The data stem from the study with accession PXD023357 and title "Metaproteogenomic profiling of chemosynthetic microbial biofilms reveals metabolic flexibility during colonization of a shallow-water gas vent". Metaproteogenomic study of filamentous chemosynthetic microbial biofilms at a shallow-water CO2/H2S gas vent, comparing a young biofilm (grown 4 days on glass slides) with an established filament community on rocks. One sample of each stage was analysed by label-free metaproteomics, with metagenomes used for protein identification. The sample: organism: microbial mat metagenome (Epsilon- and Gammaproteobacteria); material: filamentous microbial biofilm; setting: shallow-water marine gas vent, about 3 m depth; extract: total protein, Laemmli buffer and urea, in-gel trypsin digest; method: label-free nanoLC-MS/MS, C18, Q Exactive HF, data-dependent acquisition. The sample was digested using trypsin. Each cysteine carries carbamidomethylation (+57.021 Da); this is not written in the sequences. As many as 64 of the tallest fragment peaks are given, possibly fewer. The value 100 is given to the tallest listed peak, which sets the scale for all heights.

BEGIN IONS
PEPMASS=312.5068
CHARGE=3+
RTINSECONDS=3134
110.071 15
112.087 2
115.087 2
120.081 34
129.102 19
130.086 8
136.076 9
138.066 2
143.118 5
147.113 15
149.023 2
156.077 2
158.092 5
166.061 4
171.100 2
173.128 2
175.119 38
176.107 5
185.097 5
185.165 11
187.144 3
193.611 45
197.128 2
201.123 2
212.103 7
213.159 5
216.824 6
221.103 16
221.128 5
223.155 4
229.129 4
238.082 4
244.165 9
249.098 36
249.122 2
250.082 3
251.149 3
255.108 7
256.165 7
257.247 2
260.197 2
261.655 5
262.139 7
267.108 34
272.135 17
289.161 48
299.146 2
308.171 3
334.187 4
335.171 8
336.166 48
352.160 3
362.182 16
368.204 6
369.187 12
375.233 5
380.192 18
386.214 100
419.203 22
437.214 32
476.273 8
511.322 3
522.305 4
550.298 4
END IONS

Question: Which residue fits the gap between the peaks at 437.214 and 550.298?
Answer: The gap is 113.084, which matches leucine or isoleucine (L/I), residue mass 113.084.

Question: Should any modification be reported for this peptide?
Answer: No modifications to list.

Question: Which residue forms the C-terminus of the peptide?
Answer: Arginine (R).

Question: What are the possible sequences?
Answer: EHLGLPNR
Conf.: confident

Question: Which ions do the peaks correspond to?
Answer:
  386.21 y3
  289.16 y2
  193.61 y3 2+
  175.12 y1
  249.10 b2-H2O
  267.11 b2
  437.21 b4
  419.20 b4-H2O
  380.19 b3
  272.14 y2-NH3
  362.18 b3-H2O
  110.07 imm H
  369.19 y3-NH3
  212.10 internal PN
  368.20 y3-H2O
  158.09 y1-NH3
  185.10 y3-NH3 2+
  550.30 b5
  522.31 a5
  223.16 internal HL-CO
  251.15 internal HL
  308.17 internal HLG
  112.09 imm R-NH3

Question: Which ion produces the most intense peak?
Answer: m/z 386.214 represents y3, namely the last 3 residues (PNR), charge 1+.

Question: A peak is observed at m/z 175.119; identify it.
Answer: The identity of the m/z 175.119 peak is y1: the last residue (R), charge 1+.

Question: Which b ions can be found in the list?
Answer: b2, b3, b4 and b5.

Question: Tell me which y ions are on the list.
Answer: y1, y2 and y3.